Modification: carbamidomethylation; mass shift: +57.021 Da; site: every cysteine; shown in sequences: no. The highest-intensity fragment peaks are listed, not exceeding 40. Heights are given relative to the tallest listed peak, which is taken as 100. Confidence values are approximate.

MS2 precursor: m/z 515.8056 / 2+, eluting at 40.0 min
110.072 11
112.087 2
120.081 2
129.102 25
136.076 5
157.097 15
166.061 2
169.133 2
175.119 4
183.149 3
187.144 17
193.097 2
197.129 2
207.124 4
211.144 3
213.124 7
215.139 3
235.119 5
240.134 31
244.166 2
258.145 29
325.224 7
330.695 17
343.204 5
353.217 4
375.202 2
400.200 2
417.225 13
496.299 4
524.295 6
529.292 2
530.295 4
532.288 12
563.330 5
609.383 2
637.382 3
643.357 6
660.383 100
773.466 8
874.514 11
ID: GVTIPYRPK (firm, 99%)
PTMs: none
Monoisotopic mass: 1029.5971 Da
Precursor error: -0.5 ppm
Matched intensity: 77%
Bonds covered: 5 of 8
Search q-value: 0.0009
From protein: Poly(rC)-binding protein 2 (PCBP2, Q15366)
Organism: Homo sapiens
Residues whose order the peaks leave open: G1-V2, Y6-R7, P8-K9
Peak annotations: imm(R-17) = 112.087; a2 = 129.102; imm(Y) = 136.076; b2 = 157.097; IP-28 internal = 183.149; TI-28 internal = 187.144; TI-18 internal = 197.129; IP internal = 211.144; TI internal = 215.139; b3-18 = 240.134; y2 = 244.166; b3 = 258.145; y5^2 = 330.695; b4-18 = 353.217; PYR internal = 417.225; y4 = 563.330; y5-17 = 643.357; y5 = 660.383; y6 = 773.466; y7 = 874.514

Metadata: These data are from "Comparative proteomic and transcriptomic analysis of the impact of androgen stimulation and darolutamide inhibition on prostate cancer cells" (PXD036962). The sample was sourced from Homo sapiens. Experimental condition: strain: VCaP; material: prostate cancer cell line. Peptides were produced with trypsin as the protease. The measurements used Q Exactive Plus as the mass spectrometer and HCD for fragmentation.